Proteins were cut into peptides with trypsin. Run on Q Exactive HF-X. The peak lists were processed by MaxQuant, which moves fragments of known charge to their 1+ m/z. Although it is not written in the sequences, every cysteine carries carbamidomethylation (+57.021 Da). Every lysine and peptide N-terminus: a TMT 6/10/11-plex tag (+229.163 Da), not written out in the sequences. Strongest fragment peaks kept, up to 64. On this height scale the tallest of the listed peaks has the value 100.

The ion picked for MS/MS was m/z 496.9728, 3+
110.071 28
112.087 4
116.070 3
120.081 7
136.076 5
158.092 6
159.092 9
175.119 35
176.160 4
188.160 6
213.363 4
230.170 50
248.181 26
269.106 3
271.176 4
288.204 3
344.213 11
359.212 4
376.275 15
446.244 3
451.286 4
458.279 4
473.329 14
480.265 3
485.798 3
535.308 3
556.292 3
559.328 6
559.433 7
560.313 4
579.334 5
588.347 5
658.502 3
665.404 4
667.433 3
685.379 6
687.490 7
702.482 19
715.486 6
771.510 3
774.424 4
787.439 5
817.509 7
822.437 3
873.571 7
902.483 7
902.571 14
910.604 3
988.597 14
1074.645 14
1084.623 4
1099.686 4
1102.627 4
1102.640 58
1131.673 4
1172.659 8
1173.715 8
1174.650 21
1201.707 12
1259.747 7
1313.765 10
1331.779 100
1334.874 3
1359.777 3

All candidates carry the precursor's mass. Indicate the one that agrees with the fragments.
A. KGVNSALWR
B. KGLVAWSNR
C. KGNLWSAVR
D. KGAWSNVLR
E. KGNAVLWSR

Option D. Tally of matched b and y ions: 2 for A, 2 for B, 2 for C, 10 for D and 2 for E.

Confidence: 99%
Peaks accounted for:
175.119,y(1)
288.204,y(2)
588.347,y(5)
774.424,y(6)
902.483,y(8)
715.486,b(3)
451.286,b(4)++
988.597,b(5)
1102.640,b(6)
1201.707,b(7)
158.092,y(1)-NH3
271.176,y(2)-NH3
485.798,b(5)-H2O++
1084.623,b(6)-H2O
559.433,a(1)
687.490,a(3)
1074.645,a(6)
1173.715,a(7)
112.087,R-NH3 immonium
159.092,W immonium
230.170,whole tag